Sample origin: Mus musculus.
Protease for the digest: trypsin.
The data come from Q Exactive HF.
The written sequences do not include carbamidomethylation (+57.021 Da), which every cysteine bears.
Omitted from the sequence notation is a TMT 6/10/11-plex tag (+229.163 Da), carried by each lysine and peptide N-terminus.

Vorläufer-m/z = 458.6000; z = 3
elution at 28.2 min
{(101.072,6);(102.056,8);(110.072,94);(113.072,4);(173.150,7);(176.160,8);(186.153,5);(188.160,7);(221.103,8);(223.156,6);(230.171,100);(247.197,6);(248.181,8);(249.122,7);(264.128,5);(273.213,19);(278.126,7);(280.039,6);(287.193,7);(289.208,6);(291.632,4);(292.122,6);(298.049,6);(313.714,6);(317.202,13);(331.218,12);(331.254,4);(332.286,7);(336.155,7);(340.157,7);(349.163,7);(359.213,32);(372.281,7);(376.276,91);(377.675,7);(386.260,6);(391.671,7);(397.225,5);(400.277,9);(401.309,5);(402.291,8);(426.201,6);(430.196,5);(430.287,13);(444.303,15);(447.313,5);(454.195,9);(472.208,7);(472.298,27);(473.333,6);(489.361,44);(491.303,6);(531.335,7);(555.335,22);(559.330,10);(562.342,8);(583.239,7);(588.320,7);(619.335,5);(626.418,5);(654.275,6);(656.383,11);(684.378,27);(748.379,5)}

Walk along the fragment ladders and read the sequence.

The precursor's neutral mass is 1372.778 Da, given m/z 458.6000 and charge 3+.

Beginning at water plus a proton (19.018), read the y ions from the C-terminus:
y1 376.276: +357.258 = K(+229.16)
y2 489.361: +113.085 = L/I
y3 626.418: +137.057 = H
MH+ minus the last y ion: 747.37 = a gap that this step does not resolve

b ladder (N-terminus first), start = proton (1.007):
b1 359.213: +358.206 = E with the terminal +229.16
b2 472.298: +113.085 = L/I
b3 619.335: +147.037 = M(+15.99)
b4 748.379: +129.044 = E
Mass difference, last b ion to MH+ minus H2O: 607.40 = a gap that this step does not resolve

The peptide matched here is EIM[Oxidation]EHIK; its mass is calculated as 1372.779 Da. The ladders do not distinguish L from I.

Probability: 85%
Annotated peaks: whole tag = 230.171 | immonium H = 110.072 | y1 = 376.276 | y2 = 489.361 | b1 = 359.213 | b2 = 472.298 | b4-CH4SO = 684.378 | b3-CH4SO = 555.335 | a2 = 444.303 | a1 = 331.218 | immonium E = 102.056 | y3(2+) = 313.714 | b3 = 619.335 | b4 = 748.379 | y3 = 626.418